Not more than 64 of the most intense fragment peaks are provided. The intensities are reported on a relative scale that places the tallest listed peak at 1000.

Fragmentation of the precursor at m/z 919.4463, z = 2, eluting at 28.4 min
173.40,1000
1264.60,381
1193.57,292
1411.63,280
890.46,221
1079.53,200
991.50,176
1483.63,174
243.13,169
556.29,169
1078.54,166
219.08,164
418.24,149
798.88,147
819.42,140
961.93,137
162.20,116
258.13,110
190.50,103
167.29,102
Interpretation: EILAM(ox)ADSTASNTVEAAK - almost certain, 99%
Modified residues: oxidation on M5; Chemical formula: C75H128N20O31S; Mass error: +0.3 ppm; Intensity explained: 52%; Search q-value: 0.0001; Protein match: Cell wall synthesis protein Wag31 (FEAC_18950, A0A0D8FTG4); Protein's organism: Ferrimicrobium acidiphilum; Residues the ladder does not order: E1-I2, L3-A4, S11-V14, E15-K18
Marked peaks: 219.08 (int(AM(ox))), 243.13 (b2), 418.24 (y4), 556.29 (b5-H2O), 819.42 (y8), 890.46 (y9), 991.50 (y10), 1078.54 (y11), 1193.57 (y12), 1264.60 (y13), 1411.63 (y14)

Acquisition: The sample is from Ferrimicrobium acidiphilum DSM 19497. Sample details: run type: fraction series; strain: DSM 19497; material: cells; fraction: basic reverse phase fraction 05. Protease for the digest: trypsin. Recorded with HCD fragmentation (instrument: Orbitrap Fusion).